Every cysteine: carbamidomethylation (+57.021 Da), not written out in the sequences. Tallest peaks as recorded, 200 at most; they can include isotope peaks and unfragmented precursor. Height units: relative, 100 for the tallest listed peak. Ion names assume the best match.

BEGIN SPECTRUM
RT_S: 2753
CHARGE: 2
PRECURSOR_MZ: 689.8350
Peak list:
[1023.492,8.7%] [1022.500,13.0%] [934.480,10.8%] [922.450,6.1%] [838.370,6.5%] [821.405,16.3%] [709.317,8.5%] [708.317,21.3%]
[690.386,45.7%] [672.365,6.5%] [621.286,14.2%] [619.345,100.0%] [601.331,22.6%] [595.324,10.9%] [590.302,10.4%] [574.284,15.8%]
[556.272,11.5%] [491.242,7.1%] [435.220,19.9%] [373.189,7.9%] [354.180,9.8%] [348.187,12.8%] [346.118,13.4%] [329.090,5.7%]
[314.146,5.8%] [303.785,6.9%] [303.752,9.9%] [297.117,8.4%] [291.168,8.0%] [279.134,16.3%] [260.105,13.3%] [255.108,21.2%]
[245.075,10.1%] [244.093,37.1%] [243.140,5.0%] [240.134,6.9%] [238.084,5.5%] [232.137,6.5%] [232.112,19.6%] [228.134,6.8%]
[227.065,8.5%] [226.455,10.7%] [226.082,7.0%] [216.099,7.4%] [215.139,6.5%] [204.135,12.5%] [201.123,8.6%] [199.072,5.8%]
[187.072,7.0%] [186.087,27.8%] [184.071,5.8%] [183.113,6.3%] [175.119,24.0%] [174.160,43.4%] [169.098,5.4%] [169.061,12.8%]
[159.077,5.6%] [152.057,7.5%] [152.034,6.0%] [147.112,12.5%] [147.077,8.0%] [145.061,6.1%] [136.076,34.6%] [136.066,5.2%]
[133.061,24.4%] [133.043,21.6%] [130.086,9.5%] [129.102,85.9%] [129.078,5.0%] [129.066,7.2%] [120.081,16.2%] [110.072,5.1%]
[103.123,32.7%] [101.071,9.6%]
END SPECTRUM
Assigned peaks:
  147.112 y1 +K
  204.135 y2 +G
  291.168 y3 +S
  348.187 y4 +G
  435.220 y5 +S
  621.286 y7 +GE
  708.317 y8 +S
  821.405 y9 +I
  934.480 y10 +L
  186.087 b2 +GQ
  346.118 b3 +C
  129.102 y1-H2O
  130.086 y1-NH3
  169.061 b2-NH3
  329.090 b3-NH3
  101.071 imm Q
  133.043 imm C(cam)
  709.317 y8 isotope
First choice: GQCVLISGESGSGK - confident, 99%
Modified residues: only the fixed ones
Chemical formula: C55H95N17O22S
Monoisotopic mass: 1377.6558 Da
Mass error: -0.3 ppm
Residues whose order the peaks leave open: G1-Q2, G8-E9

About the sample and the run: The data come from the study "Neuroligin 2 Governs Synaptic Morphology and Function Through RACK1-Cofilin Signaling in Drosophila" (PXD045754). Origin (species): Drosophila melanogaster. Sample conditions: extract: affinity pull-down. The enzyme used for digestion was trypsin. Acquisition: HCD on Q Exactive.